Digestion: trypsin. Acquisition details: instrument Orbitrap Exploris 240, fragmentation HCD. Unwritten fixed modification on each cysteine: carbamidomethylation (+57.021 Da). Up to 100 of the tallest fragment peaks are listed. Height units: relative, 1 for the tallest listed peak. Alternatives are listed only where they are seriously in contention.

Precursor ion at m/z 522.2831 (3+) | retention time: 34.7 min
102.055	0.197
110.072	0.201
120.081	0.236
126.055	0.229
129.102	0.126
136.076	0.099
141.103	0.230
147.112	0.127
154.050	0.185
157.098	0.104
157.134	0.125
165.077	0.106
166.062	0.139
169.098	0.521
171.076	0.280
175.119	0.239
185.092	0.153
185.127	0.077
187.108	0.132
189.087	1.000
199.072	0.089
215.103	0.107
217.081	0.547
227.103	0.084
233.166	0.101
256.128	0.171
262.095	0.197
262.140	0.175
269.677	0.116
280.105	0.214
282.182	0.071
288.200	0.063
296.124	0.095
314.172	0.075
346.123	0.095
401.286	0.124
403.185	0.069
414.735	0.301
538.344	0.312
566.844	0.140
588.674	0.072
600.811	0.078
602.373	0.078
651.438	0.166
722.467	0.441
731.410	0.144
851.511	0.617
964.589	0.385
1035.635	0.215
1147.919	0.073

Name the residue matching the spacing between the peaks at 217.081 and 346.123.
Observed difference: 129.042. Matching residue: glutamate (E). Residue mass: 129.043.

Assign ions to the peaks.
* 175.119 = y1 +R
* 288.200 = y2 +L
* 401.286 = y3 +L
* 538.344 = y4 +H
* 269.677 = y4^2+
* 651.438 = y5 +I
* 722.467 = y6 +A
* 851.511 = y7 +E
* 964.589 = y8 +I
* 1035.635 = y9 +A
* 566.844 = y10^2+ +P
* 217.081 = b2 +SE
* 346.123 = b3 +E
* 199.072 = b2-H2O
* 189.087 = a2
* 141.103 = int PA-CO
* 157.098 = int SP-CO
* 157.134 = int AI-CO
* 169.098 = int PA
* 185.092 = int SP
* 185.127 = int AI
* 256.128 = int SPA
* 282.182 = int PAI
* 314.172 = int AIE
* 102.055 = immonium E
* 110.072 = immonium H

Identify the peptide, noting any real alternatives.
SEESPAIEAIHLLR - firm